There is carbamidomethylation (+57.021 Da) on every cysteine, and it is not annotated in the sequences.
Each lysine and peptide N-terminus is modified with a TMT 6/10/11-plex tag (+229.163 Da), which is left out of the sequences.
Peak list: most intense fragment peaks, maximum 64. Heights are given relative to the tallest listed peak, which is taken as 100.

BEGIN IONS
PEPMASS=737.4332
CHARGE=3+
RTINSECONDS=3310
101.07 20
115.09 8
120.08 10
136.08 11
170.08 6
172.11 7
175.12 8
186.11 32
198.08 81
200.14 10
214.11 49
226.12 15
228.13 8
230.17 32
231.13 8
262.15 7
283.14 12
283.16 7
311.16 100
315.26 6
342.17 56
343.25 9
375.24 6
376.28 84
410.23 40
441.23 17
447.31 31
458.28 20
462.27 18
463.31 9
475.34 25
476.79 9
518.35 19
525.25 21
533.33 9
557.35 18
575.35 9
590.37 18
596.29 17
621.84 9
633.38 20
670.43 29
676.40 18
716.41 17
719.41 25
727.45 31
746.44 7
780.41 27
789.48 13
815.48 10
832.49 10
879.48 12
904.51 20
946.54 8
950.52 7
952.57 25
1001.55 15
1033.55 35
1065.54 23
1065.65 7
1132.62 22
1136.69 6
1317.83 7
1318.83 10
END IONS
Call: LDVLGPQIAQNLEDVK [0.99]
PTMs: only the fixed ones | Explained intensity: 30% | Backbone bonds with an ion: 14 of 15 | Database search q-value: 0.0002 | Measured neutral mass: 2209.278 Da
Peaks accounted for: 376.28 [y1]; 230.17 [whole tag]; 727.45 [b5]; 670.43 [b4]; 952.57 [b7]; 719.41 [y4]; 475.34 [y2]; 458.28 [b2]; 101.07 [imm Q]; 590.37 [y3]; 557.35 [b3]; 283.14 [internal GPQ]; 832.49 [y5]; 343.25 [b1]; 946.54 [y6]; 1065.65 [b8]; 1136.69 [b9]; 315.26 [a1]

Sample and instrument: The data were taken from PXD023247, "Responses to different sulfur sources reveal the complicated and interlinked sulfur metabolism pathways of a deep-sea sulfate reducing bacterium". Species sampled: Oceanidesulfovibrio marinus. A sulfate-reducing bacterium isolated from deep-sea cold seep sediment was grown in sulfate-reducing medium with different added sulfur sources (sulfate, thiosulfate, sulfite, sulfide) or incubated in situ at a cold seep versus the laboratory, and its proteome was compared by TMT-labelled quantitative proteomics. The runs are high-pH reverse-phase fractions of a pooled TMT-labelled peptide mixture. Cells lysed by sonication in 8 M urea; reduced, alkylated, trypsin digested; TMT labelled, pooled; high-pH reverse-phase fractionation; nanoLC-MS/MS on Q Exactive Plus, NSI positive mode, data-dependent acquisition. Experimental condition: run type: fraction series; strain: CS1; material: cells. Peptides were produced with trypsin as the protease. Recorded with HCD fragmentation (instrument: Q Exactive Plus).